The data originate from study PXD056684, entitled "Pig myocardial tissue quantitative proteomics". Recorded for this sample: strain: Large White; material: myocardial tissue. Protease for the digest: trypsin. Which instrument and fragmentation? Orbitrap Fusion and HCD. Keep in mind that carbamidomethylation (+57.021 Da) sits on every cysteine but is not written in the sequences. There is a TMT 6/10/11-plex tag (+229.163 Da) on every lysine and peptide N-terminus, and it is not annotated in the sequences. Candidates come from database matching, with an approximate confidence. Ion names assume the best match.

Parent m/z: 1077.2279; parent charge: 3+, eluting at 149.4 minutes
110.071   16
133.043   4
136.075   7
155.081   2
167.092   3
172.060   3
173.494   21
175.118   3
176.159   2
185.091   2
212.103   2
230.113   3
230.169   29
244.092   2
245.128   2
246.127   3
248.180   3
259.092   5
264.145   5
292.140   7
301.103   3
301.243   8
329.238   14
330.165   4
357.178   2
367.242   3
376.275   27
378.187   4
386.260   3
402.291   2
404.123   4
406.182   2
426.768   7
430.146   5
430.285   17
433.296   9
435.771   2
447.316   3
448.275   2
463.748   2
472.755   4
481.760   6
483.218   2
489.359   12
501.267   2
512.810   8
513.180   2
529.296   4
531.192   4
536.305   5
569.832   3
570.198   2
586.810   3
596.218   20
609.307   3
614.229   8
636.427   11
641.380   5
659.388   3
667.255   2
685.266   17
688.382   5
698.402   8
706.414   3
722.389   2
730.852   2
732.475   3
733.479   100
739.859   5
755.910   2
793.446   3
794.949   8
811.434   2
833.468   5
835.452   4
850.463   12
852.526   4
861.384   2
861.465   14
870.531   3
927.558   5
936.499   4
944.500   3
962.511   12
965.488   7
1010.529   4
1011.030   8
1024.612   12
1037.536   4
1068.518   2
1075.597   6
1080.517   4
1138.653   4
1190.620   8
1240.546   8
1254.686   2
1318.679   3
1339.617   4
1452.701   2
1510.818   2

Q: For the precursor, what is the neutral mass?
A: 3228.662 Da, found by subtracting 1.00728 from the m/z and multiplying the difference by 3.

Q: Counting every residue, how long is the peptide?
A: The peptide has 25 residues.

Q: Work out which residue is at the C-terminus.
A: K = lysine.

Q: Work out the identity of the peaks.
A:
376.275 y1 +K
489.359 y2 +I
636.427 y3 +F
733.479 y4 +P
367.242 y4++
870.531 y5 +H
435.771 y5++
927.558 y6 +G
1024.612 y7 +P
512.810 y7++
1138.653 y8 +N
569.832 y8++
1510.818 y12
755.910 y12++
329.238 b1 +V
430.285 b2 +T
641.380 b4 +PN
698.402 b5 +G
861.465 b6 +Y
962.511 b7 +T
1075.597 b8 +L
1190.620 b9 +D
1318.679 b10 +Q
811.434 y13-NH3++
944.500 b7-H2O
301.243 a1
402.291 a2
833.468 a6
155.081 int(PG)
212.103 int(PN)
230.113 int(QT)
244.092 int(DQ)
245.128 int(PF)
292.140 int(PGH)
330.165 int(TLD)
357.178 int(LDQ)
404.123 int(DQC)
406.182 int(NPGH)
110.071 H immonium
133.043 C(cam) immonium
136.075 Y immonium
230.169 tag ion

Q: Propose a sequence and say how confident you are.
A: VTPNGYTLDQCIQTGVDNPGHPFIK, 99%

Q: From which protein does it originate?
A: Creatine kinase S-type, mitochondrial (CKMT2, A0A8D0TDG9), residues 156 to 180; it is shared, with other genes numbering 1.

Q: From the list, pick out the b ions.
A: b1, b2, b4, b5, b6, b7, b8, b9 and b10.

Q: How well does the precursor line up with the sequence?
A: Error -0.8 ppm vs. calculated m/z 1077.2287.